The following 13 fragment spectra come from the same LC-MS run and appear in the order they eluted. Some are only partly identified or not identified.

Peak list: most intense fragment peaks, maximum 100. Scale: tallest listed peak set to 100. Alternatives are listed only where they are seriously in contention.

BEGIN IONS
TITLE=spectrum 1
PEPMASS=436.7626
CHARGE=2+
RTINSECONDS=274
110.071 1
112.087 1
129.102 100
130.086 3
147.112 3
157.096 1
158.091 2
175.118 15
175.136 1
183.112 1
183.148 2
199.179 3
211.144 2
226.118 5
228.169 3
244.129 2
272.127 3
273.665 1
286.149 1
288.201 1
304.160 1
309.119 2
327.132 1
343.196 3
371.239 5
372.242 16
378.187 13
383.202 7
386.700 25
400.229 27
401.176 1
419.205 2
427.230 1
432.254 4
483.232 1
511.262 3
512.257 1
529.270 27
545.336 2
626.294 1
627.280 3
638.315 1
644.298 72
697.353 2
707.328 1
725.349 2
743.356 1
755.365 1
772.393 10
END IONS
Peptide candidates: no peptide assigned
Some peaks fit a peptide that may have been co-isolated: VKDEPQR, 2+, precursor 436.23. Ions: y1 175.118, b2 228.169, b3 343.196, y3 400.229, y4 529.270, y5 644.298, b6 697.353, y6 772.393

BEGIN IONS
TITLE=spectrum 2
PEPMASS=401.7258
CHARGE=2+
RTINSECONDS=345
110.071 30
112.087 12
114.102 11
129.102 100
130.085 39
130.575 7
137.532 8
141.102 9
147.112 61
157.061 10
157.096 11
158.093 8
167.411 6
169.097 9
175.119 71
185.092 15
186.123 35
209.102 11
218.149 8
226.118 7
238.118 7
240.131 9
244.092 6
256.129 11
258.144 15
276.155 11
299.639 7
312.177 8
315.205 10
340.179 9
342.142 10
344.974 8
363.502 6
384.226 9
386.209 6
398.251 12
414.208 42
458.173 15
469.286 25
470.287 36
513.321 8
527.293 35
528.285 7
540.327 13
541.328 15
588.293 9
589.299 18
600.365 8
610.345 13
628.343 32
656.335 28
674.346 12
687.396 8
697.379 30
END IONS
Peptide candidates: no confident match

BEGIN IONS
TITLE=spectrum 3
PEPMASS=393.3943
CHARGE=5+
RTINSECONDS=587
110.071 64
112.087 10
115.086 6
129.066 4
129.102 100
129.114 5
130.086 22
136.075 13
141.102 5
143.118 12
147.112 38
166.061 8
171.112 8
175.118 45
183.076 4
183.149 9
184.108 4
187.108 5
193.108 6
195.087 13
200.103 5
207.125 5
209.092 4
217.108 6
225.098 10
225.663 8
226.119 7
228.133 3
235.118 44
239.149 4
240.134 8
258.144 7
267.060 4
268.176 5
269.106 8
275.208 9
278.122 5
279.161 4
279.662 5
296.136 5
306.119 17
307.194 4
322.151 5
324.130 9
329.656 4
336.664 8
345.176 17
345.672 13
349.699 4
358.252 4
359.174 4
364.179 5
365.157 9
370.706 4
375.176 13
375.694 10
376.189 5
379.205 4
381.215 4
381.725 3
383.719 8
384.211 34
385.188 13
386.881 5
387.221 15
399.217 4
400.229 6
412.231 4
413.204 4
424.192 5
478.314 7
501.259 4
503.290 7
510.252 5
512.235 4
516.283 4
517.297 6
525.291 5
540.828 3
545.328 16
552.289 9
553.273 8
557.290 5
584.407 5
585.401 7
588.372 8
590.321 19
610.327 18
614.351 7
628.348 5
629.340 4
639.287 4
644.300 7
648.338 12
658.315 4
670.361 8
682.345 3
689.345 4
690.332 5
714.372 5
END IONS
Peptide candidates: no reliable match

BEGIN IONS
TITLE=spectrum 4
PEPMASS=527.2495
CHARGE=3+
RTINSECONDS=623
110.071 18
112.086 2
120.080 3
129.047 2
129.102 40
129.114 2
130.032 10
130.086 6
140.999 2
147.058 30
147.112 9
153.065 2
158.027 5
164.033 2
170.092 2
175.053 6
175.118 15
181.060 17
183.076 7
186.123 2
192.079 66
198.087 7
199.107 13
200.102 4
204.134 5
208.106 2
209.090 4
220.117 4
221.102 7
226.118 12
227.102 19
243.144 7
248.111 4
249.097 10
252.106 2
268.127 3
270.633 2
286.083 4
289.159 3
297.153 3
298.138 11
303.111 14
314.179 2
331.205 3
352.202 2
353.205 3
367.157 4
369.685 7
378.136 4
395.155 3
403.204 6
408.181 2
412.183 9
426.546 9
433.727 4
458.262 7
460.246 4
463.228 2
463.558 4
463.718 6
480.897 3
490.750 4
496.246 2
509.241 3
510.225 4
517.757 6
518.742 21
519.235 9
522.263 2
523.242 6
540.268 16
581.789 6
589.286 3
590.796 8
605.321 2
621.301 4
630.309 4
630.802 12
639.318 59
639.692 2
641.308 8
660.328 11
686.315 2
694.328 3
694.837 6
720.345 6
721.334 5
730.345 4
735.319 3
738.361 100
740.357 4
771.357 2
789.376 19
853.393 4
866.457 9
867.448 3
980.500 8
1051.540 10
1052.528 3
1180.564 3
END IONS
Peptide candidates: {"C[+71.0371]QPEANKPTHNNR": "90%"}
Interpreted peaks:
y6 738.361
y11(2+) 639.318
a1 147.058
int PE 227.102
Imm-H 110.071
y4 540.268
y1 175.118
b2 303.111
int PT 199.107
y11-NH3(2+) 630.802
int QP 226.118
int PEA 298.138
y9 1051.540
int PEAN 412.183
y7 866.457
y11(3+) 426.546
y8 980.500
y10(2+) 590.796
y5 641.308
int NK 243.144
y6(2+) 369.685
y3 403.204
y12-NH3(2+) 694.837
y10-H2O(2+) 581.789
y4-NH3 523.242
y6-H2O 720.345
y9-NH3(2+) 517.757
y6-NH3 721.334
y7(2+) 433.727
y11-H2O(2+) 630.309
b2-NH3 286.083
y8(2+) 490.750
int PE-H2O 209.090
y10 1180.564
y2 289.159
Imm-R 129.114
int HN 252.106
int ANK 314.179
y4(2+) 270.633
Imm-R-NH3 112.086

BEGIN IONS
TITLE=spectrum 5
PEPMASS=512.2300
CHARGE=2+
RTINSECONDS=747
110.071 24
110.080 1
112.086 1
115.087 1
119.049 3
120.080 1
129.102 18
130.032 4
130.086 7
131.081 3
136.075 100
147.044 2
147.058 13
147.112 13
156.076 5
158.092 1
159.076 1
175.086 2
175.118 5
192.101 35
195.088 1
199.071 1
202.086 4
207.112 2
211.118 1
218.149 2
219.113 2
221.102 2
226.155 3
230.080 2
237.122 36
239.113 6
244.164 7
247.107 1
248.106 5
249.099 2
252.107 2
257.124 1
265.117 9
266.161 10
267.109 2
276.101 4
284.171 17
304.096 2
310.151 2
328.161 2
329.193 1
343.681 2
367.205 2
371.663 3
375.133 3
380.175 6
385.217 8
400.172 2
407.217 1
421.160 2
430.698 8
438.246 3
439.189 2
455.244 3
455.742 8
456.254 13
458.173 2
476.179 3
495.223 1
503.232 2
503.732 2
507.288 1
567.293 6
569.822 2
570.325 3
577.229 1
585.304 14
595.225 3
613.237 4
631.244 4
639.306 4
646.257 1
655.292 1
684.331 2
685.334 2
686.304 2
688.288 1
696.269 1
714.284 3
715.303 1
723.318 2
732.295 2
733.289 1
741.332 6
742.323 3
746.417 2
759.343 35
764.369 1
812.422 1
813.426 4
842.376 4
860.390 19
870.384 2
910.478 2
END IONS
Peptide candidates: no peptide assigned

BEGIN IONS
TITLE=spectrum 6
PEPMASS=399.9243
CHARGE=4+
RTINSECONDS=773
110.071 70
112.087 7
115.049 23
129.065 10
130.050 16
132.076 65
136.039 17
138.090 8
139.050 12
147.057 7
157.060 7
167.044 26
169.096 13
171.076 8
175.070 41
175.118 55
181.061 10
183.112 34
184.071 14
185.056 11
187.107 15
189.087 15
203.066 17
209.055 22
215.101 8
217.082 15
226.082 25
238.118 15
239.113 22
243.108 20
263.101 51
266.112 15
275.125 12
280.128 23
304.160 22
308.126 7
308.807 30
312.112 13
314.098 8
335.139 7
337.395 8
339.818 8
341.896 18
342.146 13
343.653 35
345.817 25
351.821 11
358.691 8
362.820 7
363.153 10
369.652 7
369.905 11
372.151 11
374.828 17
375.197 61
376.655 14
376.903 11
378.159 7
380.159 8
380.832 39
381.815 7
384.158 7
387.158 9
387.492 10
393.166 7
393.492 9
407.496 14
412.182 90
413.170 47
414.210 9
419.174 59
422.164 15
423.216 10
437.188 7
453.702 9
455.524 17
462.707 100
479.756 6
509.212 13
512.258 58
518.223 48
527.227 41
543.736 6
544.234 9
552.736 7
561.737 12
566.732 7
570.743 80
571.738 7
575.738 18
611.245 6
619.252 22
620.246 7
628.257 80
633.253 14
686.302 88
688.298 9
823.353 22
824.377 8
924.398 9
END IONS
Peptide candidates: {"NQVDSETHC[+71.0371]HAER": "90%"}
Interpreted peaks:
y7(2+) 462.707
y6(2+) 412.182
y5 686.302
y10(2+) 628.257
y9(2+) 570.743
Imm-H 110.071
y3 375.197
y10(3+) 419.174
y4 512.258
y1 175.118
y8-H2O(2+) 518.223
int DS-CO 175.070
y8(2+) 527.227
y9(3+) 380.832
y5(2+) 343.653
y7(3+) 308.807
b2-NH3 226.082
y10-H2O(2+) 619.252
y6 823.353
int TH 239.113
y2 304.160
b2 243.108
int DS 203.066
int SE-CO 189.087
int VD-CO 187.107
int SE 217.082
int HC[+71.0371] 312.112
y6(3+) 275.125
y9-H2O(2+) 561.737
int DS-H2O 185.056
y8(3+) 351.821
y7 924.398
y7-H2O(2+) 453.702
b5 544.234
int VD 215.101
y5-NH3(2+) 335.139
Imm-R-NH3 112.087

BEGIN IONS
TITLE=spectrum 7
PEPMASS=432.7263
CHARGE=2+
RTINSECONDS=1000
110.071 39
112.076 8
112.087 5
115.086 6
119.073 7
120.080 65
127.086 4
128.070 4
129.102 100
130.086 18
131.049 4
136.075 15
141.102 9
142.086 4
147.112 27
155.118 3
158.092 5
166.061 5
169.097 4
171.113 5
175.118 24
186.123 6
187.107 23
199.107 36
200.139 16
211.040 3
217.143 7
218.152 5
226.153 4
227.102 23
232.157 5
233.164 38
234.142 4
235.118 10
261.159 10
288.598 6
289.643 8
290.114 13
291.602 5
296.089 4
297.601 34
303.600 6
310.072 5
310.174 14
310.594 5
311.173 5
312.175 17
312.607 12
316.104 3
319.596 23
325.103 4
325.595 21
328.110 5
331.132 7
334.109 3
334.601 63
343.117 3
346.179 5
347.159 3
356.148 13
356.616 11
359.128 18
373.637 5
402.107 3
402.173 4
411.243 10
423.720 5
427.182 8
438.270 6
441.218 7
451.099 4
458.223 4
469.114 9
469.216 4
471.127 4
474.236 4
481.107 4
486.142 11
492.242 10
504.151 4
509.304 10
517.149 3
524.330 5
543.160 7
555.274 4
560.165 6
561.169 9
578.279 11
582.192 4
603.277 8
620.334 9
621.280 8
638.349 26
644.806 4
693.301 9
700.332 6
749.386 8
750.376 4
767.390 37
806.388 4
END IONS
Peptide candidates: none found

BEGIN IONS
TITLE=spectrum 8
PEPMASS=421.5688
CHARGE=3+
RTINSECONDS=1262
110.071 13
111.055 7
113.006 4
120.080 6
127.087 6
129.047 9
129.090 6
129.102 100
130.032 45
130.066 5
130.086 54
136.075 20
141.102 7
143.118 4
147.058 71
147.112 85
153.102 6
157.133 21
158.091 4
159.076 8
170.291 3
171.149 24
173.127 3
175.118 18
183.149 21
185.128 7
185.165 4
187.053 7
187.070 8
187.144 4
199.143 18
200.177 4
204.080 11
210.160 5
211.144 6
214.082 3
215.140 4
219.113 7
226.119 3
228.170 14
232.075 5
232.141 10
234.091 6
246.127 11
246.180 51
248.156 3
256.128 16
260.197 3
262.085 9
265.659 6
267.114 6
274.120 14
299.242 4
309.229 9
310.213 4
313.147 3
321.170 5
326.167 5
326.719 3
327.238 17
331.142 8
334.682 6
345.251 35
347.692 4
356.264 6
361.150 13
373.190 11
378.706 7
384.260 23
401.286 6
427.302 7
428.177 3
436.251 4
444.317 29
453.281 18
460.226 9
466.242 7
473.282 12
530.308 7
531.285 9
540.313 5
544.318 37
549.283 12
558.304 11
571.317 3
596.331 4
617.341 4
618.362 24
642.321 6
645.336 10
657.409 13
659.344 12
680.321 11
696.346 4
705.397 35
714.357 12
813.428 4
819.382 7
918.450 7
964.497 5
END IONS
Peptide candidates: {"KVVGC[+71.0371]SC[+71.0371]VVVK": "90%"}
Interpreted peaks:
y1-H2O 129.102
y1 147.112
y1-NH3 130.086
y2 246.180
y6 705.397
y3 345.251
y4 444.317
y5 618.362
b4 384.260
b3 327.238
b2 228.170
int SC[+71.0371]V 361.150
int C[+71.0371]VV 373.190
b5 558.304
b6 645.336
b3-H2O 309.229
int VGC[+71.0371] 331.142
b8 918.450
b7 819.382
a5 530.308
a4 356.264
b2-NH3 211.144
b2-H2O 210.160
a2 200.177
a3 299.242
a6 617.341
b3-NH3 310.213
y3(2+) 173.127

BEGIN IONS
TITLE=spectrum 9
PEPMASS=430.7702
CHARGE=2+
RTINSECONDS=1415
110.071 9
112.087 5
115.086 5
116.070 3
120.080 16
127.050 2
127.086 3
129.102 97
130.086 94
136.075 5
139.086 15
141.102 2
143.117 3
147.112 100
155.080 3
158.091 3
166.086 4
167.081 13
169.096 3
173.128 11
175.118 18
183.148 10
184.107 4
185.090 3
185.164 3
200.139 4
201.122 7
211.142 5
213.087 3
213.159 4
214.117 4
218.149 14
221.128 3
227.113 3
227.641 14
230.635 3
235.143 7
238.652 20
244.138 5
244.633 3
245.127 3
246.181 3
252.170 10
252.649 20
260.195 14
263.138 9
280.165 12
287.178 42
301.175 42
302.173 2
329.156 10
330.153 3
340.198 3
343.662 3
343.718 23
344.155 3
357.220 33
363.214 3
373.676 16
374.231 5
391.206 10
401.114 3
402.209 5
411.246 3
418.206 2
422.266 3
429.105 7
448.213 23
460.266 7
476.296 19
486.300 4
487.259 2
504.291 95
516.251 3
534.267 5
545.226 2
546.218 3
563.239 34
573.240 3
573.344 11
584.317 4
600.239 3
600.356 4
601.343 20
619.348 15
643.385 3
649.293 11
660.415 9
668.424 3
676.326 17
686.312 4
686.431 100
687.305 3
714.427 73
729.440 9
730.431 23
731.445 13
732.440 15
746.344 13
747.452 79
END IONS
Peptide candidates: {"ISRFPLK": "75%"}
Interpreted peaks:
y1 147.112
a6 686.431
y1-H2O 129.102
b4 504.291
y1-NH3 130.086
y6 747.452
b6 714.427
b5(2+) 301.175
b3 357.220
b4(2+) 252.649
b5 601.343
a4 476.296
Imm-F 120.080
y2 260.195
a2 173.128
a5 573.344
int SRF 391.206
int PL-CO 183.148
y6-H2O 729.440
y5 660.415
b2 201.122
y6(2+) 374.231
Imm-R-NH3 112.087
b4-NH3(2+) 244.138
int PL 211.142
b5-NH3 584.317
b3-NH3 340.198
y5-NH3 643.385
int FP 245.127

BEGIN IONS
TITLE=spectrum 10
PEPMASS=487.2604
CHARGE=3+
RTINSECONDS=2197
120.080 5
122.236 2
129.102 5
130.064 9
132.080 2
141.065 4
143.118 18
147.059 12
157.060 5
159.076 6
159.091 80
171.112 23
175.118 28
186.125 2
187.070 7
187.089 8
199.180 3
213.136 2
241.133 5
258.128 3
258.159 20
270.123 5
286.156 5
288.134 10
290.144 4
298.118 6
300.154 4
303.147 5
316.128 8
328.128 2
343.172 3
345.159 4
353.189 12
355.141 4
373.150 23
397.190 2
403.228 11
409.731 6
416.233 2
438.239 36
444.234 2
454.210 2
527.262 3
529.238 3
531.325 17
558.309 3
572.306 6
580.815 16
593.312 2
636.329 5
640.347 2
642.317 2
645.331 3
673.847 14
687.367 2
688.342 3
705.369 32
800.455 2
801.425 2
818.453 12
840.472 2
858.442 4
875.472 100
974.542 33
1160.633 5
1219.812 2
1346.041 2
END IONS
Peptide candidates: {"LGEWVGLC[+71.0371]KIDR": "90%"}
Interpreted peaks:
y7 875.472
Imm-W 159.091
y7(2+) 438.239
y8 974.542
y5 705.369
y1 175.118
b2 171.112
int GEW 373.150
int WV-CO 258.159
a2 143.118
y4 531.325
y9(2+) 580.815
y11(2+) 673.847
y6 818.453
y5(2+) 353.189
y3 403.228
int LC[+71.0371] 288.134
int EW 316.128
int GE 187.070
int EW-H2O 298.118
int GE-CO 159.076
y6(2+) 409.731
y9-NH3(2+) 572.306
y10-H2O(2+) 636.329
int WV 286.156
int C[+71.0371]K 303.147
y9 1160.633
b3 300.154
y2 290.144
y7-NH3 858.442
int GEW-H2O 355.141
int GLC[+71.0371] 345.159
y10(2+) 645.331
int WVG 343.172
y5-NH3 688.342
y6-NH3 801.425
y5-H2O 687.367
int LC[+71.0371]K 416.233
b6 642.317

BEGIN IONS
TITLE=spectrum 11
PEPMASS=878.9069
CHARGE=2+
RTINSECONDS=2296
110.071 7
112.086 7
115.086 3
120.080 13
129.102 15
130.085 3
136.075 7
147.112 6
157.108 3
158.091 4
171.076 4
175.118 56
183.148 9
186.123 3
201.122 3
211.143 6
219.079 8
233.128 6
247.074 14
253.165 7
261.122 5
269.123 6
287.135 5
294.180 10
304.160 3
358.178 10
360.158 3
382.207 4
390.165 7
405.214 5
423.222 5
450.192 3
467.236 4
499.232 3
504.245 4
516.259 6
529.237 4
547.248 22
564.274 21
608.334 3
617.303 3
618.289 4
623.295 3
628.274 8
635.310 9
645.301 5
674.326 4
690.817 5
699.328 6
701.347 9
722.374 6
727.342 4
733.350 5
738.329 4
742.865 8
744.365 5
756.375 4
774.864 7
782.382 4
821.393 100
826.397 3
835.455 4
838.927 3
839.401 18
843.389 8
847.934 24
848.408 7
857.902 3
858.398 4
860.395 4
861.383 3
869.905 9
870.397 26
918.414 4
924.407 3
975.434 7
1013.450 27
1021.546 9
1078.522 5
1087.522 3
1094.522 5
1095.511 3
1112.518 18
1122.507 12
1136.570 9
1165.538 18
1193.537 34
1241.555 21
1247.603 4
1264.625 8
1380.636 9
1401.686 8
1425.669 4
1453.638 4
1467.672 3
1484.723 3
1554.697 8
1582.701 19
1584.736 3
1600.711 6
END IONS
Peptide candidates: {"DMIREVC[+71.0371]GFAPYER": "90%"}
Interpreted peaks:
y13(2+) 821.393
y1 175.118
b10 1193.537
y8 1013.450
prec-NH3(2+) 870.397
y4-NH3 547.248
y10 1241.555
y4 564.274
b13 1582.701
a10 1165.538
y9 1112.518
y7 839.401
b2 247.074
Imm-F 120.080
b9 1122.507
prec-H2O(2+) 869.905
y11-NH3 1380.636
y5 635.310
a2 219.079
b5-NH3 628.274
a13 1554.697
b8 975.434
int PYE 390.165
Imm-Y 136.075
Imm-R-NH3 112.086
y11(2+) 699.328
b4 516.259
int PY-CO 233.128
y2-NH3 287.135
int PY 261.122
b5 645.301
y11-NH3(2+) 690.817
b6 744.365
b7 918.414
y5-NH3 618.289
b12(2+) 727.342
b12 1453.638
y1-NH3 158.091
y6 782.382
a12 1425.669
y1-H2O 157.108
y5-H2O 617.303
b4-NH3 499.232
y2 304.160
b3 360.158
y3-NH3 450.192

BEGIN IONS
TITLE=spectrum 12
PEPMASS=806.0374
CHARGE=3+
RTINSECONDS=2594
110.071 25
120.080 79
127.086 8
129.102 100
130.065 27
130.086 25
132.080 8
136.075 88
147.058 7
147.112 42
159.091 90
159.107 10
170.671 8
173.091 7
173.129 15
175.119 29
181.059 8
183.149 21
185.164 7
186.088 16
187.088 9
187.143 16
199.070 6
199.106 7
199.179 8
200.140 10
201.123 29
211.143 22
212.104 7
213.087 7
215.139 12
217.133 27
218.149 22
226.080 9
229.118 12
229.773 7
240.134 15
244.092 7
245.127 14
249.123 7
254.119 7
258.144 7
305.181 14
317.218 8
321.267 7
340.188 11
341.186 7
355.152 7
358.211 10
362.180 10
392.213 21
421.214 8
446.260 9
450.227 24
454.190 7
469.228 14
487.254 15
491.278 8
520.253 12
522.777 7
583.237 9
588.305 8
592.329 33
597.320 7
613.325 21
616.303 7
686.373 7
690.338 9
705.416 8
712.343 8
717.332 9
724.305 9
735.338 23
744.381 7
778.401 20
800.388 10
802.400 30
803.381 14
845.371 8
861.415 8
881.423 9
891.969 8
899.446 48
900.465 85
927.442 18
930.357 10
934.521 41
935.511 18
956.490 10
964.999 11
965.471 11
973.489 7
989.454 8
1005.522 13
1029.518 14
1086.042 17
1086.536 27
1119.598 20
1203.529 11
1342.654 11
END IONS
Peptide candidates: unidentified

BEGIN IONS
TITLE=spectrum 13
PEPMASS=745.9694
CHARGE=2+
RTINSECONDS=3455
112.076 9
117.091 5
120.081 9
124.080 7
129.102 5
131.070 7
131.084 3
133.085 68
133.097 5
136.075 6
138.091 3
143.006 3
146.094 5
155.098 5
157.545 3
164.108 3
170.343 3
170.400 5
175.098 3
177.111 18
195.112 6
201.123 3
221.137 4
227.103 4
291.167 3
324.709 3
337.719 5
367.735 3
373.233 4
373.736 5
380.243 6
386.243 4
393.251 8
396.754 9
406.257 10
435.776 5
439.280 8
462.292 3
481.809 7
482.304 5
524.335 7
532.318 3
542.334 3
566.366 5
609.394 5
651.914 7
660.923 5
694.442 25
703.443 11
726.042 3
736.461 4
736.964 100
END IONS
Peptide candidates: unidentified

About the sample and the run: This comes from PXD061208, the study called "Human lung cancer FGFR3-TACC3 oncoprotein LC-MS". The biological material was derived from Homo sapiens. Sample details: strain: A549; material: cell lysate immunoprecipitate; genotype: FGFR3 overexpression; extract: anti-FLAG immunoprecipitation. Digested with trypsin. Fragmentation by HCD; spectra measured on Orbitrap Exploris 480.